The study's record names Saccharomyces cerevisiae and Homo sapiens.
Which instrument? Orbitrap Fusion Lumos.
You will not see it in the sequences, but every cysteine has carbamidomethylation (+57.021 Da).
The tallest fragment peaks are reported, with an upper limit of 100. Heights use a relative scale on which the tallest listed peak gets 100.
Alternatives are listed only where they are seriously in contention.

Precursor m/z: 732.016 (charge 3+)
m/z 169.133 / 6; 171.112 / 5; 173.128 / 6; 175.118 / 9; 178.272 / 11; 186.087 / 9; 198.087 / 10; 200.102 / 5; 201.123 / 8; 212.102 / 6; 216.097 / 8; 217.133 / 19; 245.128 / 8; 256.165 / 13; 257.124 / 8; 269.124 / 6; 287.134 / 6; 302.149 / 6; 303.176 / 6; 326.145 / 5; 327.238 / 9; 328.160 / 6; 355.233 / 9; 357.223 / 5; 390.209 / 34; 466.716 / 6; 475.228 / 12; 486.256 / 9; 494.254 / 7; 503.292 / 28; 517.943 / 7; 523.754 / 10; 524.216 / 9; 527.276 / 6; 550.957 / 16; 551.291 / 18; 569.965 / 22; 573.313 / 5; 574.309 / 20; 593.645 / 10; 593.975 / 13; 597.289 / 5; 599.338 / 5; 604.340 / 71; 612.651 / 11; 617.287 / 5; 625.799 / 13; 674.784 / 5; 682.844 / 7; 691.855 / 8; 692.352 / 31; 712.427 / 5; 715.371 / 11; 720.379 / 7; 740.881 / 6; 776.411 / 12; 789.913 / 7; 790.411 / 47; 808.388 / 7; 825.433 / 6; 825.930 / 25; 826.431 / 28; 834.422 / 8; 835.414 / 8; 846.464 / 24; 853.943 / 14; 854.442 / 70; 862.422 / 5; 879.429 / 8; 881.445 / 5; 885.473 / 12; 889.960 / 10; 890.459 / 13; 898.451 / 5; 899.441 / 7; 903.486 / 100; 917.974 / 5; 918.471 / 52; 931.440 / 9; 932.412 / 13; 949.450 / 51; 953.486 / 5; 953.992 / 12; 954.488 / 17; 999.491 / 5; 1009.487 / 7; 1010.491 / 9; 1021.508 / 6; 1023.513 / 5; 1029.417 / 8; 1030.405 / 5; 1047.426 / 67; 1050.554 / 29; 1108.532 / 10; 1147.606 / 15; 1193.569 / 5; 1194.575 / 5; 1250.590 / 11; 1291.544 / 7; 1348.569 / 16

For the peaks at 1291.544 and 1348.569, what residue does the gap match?
Observed 57.025, residue mass 57.021, matched to glycine (G).

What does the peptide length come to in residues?
It contains 18 residues.

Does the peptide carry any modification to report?
Yes: phosphorylation on S5.

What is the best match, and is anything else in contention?
SLRFS(+79.97)FNDPFGLETISQR
Confidence in the match: fairly high, 90%
Other contenders: S(+79.97)LRFSFNDPFGLETISQR, very low, 5%

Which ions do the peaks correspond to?
ion	m/z
int(GL)	171.112
a2	173.128
y1	175.118
int(SQ-H2O)	198.087
b2	201.123
int(SQ)	216.097
int(PF-CO)	217.133
int(PF)	245.128
int(PFG)	302.149
y2	303.176
b3	357.223
y3	390.209
b8-H3PO4^2+	475.228
y4	503.292
b9-H3PO4^2+	523.754
b8^2+	524.216
b5-H3PO4	573.313
y10^2+	574.309
b10-H3PO4^2+	597.289
y5	604.340
b11-H3PO4^2+	625.799
b11^2+	674.784
y6-H2O	715.371
b6-H3PO4	720.379
b7-H3PO4	834.422
b7-H3PO4 iso1	835.414
y7	846.464
y8-H2O	885.473
y8	903.486
b8-H3PO4	949.450
b8-H2O	1029.417
b8-NH3	1030.405
b8	1047.426
y9	1050.554
y10	1147.606
b10-H3PO4	1193.569
b10-H3PO4 iso1	1194.575
b11-H3PO4	1250.590
b10	1291.544
b11	1348.569

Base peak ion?
Peak m/z 903.486 -> y8: the last 8 residues (GLETISQR), charge 1+.

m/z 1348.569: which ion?
What appears at m/z 1348.569 is b11, namely the first 11 residues (SLRFSFNDPFG), charge 1+.

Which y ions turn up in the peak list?
y1, y2, y3, y4, y5, y7, y8, y9 and y10.